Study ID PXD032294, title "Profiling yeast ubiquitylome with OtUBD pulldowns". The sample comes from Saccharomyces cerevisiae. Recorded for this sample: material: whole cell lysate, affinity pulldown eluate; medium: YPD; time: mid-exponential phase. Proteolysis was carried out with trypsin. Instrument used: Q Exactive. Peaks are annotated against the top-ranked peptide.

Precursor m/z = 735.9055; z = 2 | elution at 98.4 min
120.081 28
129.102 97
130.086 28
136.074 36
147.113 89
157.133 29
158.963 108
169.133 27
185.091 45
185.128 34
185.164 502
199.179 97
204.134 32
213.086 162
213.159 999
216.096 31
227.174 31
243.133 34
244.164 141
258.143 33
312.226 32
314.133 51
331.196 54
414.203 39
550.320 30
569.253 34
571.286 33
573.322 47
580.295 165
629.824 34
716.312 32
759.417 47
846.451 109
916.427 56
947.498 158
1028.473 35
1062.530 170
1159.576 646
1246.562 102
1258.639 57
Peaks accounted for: {"y1": 147.113, "y2": 244.164, "y3": 331.196, "y5": 573.322, "y7": 759.417, "y8": 846.451, "y9": 947.498, "y10": 1062.530, "y11": 1159.576, "y11^2": 580.295, "y12": 1258.639, "y12^2": 629.824, "b2": 213.159, "b3": 312.226, "y1-18": 129.102, "y1-17": 130.086, "y11-18^2": 571.286, "a2": 185.164, "int(SP)": 185.091, "int(PD)": 213.086, "int(EL)": 243.133, "int(PDT)": 314.133}
Leading candidate: LVVPDTSSVELSPK (near certain)
Modified residues: none
Monoisotopic mass: 1469.7977 Da
Bonds covered: 10 of 13
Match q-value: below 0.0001
Organism: Saccharomyces cerevisiae
Observed mass: 1469.796 Da
Residues the ladder does not order: L1-V2, S8-V9, E10-L11